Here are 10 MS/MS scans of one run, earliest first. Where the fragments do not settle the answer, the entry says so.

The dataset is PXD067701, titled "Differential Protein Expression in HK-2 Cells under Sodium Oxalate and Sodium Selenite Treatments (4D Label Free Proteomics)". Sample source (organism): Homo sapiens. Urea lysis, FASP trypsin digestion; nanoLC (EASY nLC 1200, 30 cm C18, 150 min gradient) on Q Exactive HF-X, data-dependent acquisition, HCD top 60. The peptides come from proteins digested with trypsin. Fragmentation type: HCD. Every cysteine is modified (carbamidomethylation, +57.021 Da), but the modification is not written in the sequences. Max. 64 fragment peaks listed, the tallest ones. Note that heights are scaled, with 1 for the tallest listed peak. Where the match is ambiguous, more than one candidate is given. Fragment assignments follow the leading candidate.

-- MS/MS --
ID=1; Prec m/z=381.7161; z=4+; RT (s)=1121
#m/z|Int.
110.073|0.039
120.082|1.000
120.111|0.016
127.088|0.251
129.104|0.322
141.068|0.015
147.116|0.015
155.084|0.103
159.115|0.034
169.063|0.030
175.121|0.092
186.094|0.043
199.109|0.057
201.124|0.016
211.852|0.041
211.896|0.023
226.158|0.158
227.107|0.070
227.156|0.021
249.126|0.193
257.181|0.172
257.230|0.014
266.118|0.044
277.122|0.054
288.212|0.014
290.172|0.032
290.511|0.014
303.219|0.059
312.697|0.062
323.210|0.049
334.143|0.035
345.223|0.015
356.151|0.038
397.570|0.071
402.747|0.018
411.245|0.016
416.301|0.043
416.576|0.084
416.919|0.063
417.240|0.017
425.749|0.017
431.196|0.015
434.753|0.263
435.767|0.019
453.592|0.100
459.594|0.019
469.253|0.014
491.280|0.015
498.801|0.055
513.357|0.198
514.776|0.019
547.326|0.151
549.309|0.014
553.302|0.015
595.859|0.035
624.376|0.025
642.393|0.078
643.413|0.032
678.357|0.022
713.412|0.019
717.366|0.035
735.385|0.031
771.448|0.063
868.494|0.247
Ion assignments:
175.12	y1
303.22	y2
416.30	y3
513.36	y4
257.18	y4++
642.39	y5
771.45	y6
868.49	y7
434.75	y7++
290.17	y7+++
498.80	y8++
547.33	y9++
595.86	y10++
397.57	y10+++
416.58	y11+++
459.59	y12+++
277.12	b2
334.14	b3
431.20	b4
624.38	y5-H2O
312.70	y5-H2O++
425.75	y7-H2O++
735.39	b7-H2O
249.13	a2
127.09	int GP-CO
155.08	int GP
199.11	int PE-CO
226.16	int PK
227.11	int PE
323.21	int PPK
356.15	int PEE
549.31	int PPKPE
678.36	int PPKPEE
120.08	Imm-F
First choice: FEGPPKPEEPLKR
Probability correct: 0.99
Alternatives: nothing close

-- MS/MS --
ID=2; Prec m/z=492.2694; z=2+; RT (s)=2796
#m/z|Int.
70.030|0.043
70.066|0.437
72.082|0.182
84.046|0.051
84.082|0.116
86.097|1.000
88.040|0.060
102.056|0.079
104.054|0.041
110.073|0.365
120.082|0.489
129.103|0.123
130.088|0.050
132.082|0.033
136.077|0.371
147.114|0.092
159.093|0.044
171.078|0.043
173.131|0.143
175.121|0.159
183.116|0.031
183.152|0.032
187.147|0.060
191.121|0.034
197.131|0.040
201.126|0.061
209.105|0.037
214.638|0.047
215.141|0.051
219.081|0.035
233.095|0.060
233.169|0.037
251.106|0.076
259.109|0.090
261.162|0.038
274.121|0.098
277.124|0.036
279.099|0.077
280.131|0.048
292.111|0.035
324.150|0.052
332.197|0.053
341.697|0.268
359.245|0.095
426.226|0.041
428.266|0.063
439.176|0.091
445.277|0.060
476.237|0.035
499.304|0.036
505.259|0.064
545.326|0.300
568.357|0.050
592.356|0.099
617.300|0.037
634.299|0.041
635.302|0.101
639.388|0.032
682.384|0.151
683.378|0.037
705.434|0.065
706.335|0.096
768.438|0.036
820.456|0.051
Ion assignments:
147.11	y1
332.20	y3
445.28	y4
592.36	y5
705.43	y6
820.46	y7
279.10	b2
129.10	y1-H2O
130.09	y1-NH3
201.13	y2-NH3
251.11	a2
84.08	Imm-K-NH3
86.10	Imm-L/I
88.04	Imm-D
120.08	Imm-F
136.08	Imm-Y
First choice: YDIFLNAK
Probability correct: 0.90
Alternatives: nothing close

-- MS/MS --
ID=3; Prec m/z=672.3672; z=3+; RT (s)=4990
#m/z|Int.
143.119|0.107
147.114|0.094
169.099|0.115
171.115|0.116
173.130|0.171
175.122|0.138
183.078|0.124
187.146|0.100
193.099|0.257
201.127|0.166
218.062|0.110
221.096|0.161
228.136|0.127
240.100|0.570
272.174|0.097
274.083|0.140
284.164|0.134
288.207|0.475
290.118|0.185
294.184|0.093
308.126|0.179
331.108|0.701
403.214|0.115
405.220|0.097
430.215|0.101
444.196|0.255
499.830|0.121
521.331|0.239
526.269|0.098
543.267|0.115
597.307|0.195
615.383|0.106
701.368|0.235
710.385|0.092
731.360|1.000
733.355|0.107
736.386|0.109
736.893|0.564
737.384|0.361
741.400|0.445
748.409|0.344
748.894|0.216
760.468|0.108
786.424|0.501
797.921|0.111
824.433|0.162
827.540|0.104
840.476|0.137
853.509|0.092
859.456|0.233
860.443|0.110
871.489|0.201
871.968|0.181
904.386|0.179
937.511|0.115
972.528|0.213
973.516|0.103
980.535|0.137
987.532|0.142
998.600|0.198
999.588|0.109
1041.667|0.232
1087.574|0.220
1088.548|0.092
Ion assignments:
175.12	y1
288.21	y2
615.38	y5
827.54	y7
748.41	y14++
797.92	y15++
221.10	b2
308.13	b3
290.12	b3-H2O
748.89	b15-NH3++
193.10	a2
First choice: GYSLVSGGTDNHLVLVDLR
Probability correct: 0.80
Alternatives: nothing close

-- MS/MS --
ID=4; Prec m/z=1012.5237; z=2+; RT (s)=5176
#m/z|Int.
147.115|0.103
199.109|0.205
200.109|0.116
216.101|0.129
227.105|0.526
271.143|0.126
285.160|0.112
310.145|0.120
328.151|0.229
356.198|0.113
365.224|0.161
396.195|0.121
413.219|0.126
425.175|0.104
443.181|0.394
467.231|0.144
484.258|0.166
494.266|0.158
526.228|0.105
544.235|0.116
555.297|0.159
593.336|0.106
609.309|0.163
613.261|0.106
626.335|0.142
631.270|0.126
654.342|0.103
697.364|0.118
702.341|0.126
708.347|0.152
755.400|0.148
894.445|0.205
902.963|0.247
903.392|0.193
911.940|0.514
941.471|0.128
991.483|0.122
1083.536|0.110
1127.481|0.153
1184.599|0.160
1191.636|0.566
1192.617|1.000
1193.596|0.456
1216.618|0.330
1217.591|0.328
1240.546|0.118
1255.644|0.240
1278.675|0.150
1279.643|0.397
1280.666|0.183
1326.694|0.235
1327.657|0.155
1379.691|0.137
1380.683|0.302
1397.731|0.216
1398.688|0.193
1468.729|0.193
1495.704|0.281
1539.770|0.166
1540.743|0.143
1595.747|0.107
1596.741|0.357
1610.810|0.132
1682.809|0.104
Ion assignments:
147.12	y1
654.34	y6
755.40	y7
941.47	y8
1083.54	y10
1184.60	y11
1255.64	y12
1326.69	y13
1397.73	y14
1468.73	y15
1539.77	y16
1610.81	y17
200.11	b2
271.14	b3
413.22	b5
484.26	b6
555.30	b7
626.34	b8
697.36	b9
1379.69	y14-H2O
1380.68	y14-NH3
396.20	b5-NH3
467.23	b6-NH3
609.31	b8-NH3
285.16	int AAAA
First choice: QAAAAAAAAAATAAWTGTTFTK as its M+1 isotope
Probability correct: 0.90
Alternatives: nothing close

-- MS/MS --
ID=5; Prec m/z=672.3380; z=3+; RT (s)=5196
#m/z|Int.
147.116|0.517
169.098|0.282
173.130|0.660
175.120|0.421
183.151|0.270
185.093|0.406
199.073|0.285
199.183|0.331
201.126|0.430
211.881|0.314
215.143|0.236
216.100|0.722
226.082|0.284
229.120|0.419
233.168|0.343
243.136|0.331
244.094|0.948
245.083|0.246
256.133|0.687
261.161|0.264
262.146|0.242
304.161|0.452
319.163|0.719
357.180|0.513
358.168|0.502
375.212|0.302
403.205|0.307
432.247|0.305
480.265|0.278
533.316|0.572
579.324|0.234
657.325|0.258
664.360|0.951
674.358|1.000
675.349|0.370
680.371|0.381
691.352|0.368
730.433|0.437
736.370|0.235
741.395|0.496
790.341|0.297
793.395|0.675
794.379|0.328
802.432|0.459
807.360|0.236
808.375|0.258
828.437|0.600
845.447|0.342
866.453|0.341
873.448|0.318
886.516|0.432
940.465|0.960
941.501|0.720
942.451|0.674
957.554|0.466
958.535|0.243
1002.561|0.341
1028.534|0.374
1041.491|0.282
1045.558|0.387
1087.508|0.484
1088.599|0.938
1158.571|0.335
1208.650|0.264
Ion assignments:
319.16	y3
432.25	y4
674.36	y6
845.45	y7
958.54	y8
1045.56	y9
1208.65	y10
244.09	b2
357.18	b3
807.36	b7
657.33	y6-NH3
828.44	y7-NH3
941.50	y8-NH3
1028.53	y9-NH3
942.45	y16-NH3++
226.08	b2-H2O
216.10	a2
First choice: NELESYAYSLK(carb)NQIGDK
Probability correct: 0.90
Alternatives: nothing close

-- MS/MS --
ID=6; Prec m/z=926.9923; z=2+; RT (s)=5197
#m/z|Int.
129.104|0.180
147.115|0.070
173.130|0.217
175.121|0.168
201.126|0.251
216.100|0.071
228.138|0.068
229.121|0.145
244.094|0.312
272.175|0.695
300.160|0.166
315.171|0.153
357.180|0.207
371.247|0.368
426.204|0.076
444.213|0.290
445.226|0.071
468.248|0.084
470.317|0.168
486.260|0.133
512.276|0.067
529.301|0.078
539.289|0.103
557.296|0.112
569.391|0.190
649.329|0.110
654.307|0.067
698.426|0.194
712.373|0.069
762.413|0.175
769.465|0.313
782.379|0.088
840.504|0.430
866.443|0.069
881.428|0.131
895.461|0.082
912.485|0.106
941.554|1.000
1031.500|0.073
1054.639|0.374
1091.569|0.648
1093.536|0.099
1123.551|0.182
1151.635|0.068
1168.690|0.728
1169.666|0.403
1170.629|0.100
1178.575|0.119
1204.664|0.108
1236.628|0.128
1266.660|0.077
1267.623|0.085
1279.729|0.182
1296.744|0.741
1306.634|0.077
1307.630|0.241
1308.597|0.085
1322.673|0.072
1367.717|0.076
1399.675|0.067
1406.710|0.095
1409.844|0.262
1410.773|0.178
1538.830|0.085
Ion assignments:
147.12	y1
881.43	y8
1091.57	y10
1204.66	y11
1367.72	y12
229.12	b2
486.26	b4
649.33	b5
762.41	b6
129.10	y1-H2O
468.25	b4-H2O
201.13	a2
First choice: LDKEYLPIGGLAEFCK
Probability correct: 0.90
Alternatives: nothing close

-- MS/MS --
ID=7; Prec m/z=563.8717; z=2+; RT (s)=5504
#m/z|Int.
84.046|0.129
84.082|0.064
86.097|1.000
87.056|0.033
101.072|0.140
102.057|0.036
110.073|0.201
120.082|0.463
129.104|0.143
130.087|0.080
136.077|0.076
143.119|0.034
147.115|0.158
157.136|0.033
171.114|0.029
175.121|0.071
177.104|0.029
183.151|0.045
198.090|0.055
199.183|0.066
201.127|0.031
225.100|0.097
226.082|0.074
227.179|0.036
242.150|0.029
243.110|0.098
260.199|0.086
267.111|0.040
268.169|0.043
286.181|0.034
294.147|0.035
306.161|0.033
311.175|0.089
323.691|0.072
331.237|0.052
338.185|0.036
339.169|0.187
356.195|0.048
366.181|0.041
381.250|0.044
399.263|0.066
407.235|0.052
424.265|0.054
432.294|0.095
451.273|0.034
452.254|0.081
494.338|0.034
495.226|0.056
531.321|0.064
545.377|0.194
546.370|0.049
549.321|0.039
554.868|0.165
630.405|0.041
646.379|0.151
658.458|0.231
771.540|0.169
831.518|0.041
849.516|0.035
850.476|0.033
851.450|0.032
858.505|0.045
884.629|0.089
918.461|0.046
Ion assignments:
147.12	y1
260.20	y2
331.24	y3
432.29	y4
545.38	y5
658.46	y6
771.54	y7
884.63	y8
243.11	b2
356.20	b3
129.10	y1-H2O
130.09	y1-NH3
225.10	b2-H2O
226.08	b2-NH3
338.19	b3-H2O
339.17	b3-NH3
451.27	b4-H2O
452.25	b4-NH3
849.52	b8-H2O
101.07	a1
554.87	p-H2O++
199.18	int LL-CO
227.18	int LL
268.17	int LTA-H2O
286.18	int LTA
399.26	int ILTA
84.05	Imm-Q-NH3
84.08	Imm-K-NH3
86.10	Imm-L/I
87.06	Imm-N
First choice: QNLLILTAIK
Probability correct: 0.99
Alternatives: nothing close

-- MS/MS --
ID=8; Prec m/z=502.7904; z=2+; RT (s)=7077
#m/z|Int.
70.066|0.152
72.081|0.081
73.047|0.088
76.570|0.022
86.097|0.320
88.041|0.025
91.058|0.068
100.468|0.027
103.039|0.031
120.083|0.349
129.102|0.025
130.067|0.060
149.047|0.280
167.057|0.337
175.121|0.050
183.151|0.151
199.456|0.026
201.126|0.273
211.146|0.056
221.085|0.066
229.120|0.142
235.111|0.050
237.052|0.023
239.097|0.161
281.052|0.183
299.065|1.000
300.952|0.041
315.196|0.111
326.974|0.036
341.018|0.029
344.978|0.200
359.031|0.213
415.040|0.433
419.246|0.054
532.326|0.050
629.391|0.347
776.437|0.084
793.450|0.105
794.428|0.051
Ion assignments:
175.12	y1
419.25	y3
532.33	y4
629.39	y5
315.20	y5++
776.44	y6
229.12	b2
88.04	a1
201.13	a2
70.07	Imm-P
86.10	Imm-L/I
120.08	Imm-F
First choice: DLFPILMR
Probability correct: 0.98
Alternatives: nothing close

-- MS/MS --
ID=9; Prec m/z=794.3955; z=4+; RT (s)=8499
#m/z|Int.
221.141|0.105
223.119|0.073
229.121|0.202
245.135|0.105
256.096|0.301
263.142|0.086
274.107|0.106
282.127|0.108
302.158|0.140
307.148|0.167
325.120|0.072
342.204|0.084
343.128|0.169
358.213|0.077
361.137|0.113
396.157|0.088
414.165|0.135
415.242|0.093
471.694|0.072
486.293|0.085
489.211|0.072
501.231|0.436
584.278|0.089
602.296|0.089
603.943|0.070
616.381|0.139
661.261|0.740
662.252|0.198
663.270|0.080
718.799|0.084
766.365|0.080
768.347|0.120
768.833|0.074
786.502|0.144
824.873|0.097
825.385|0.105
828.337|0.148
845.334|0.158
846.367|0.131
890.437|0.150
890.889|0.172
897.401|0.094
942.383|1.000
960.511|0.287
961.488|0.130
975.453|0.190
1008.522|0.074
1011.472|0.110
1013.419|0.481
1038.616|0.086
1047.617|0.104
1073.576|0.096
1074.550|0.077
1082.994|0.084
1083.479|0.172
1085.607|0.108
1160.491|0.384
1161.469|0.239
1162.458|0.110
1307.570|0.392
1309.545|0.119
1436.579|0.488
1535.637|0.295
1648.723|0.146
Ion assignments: none
First choice: unassigned

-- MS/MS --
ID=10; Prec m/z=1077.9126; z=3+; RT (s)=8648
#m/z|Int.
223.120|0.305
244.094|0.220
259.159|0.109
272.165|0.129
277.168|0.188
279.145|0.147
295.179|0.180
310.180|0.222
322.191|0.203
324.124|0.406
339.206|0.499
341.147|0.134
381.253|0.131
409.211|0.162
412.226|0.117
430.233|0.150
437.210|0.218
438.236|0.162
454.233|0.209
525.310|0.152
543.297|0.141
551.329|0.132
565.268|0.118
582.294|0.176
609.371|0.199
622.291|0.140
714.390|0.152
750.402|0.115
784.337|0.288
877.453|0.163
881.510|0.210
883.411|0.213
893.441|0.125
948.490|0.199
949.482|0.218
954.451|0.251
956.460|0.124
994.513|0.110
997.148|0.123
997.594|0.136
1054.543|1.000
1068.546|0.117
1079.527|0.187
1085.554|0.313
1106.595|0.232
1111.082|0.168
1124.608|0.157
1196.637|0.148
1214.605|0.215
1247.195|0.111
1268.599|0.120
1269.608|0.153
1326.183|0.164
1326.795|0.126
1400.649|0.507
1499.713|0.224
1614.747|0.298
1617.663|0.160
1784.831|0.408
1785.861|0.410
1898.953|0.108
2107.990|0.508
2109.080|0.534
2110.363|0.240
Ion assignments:
310.18	y2
438.24	y3
551.33	y4
714.39	y5
877.45	y6
948.49	y7
1085.55	y8
1214.61	y9
1400.65	y10
1499.71	y11
1614.75	y12
1784.83	y14
949.48	y15++
1054.54	y17++
1111.08	y18++
244.09	b2
341.15	b3
454.23	b4
582.29	b5
1124.61	b11
324.12	b3-NH3
437.21	b4-NH3
565.27	b5-NH3
622.29	b6-NH3
1106.60	b11-H2O
339.21	int PLQ
381.25	int GLIP
First choice: QDPLQGTTGLIPLLGIDVWEHAYYLQYK
Probability correct: 0.99
Alternatives: nothing close